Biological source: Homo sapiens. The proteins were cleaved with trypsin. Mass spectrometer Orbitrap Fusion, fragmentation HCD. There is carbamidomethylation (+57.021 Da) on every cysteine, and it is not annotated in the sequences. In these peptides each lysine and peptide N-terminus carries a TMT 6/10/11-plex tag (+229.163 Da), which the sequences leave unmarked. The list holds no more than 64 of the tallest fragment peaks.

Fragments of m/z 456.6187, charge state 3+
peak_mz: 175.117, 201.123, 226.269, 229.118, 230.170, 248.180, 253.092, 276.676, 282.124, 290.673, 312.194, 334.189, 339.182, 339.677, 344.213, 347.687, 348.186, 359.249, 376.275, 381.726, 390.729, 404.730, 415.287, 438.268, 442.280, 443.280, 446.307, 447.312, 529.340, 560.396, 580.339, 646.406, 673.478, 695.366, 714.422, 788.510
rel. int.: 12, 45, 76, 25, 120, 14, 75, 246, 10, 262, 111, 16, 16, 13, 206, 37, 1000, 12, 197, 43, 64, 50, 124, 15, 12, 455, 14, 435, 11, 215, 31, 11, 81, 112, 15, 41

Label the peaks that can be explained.
376.275 y_1+ +K, 447.312 y_2+ +A, 560.396 y_3+ +L, 673.478 y_4+ +L, 788.510 y_5+ +D, 344.213 b_1+ +N, 443.280 b_2+ +V, 580.339 b_3+ +H, 290.673 b_3++, 695.366 b_4+ +D, 348.186 b_4++, 404.730 b_5++ +L, 359.249 y_1-NH3+, 339.182 b_4-H2O++, 339.677 b_4-NH3++, 415.287 a_2+, 201.123 internal DL-CO, 229.118 internal DL, 253.092 internal HD, 230.170 whole tag

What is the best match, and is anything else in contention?
NVHDLLAK
Reliability: 0.99

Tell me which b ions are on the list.
b1, b2, b3, b4 and b5.

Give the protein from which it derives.
Ubiquitin carboxyl-terminal hydrolase 9X (USP9X, Q93008), residues 448 to 455 (shared; other genes: 1).

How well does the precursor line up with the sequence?
The calculated m/z is 456.6186, so the error is +0.3 ppm.

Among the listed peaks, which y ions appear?
y1, y2, y3, y4 and y5.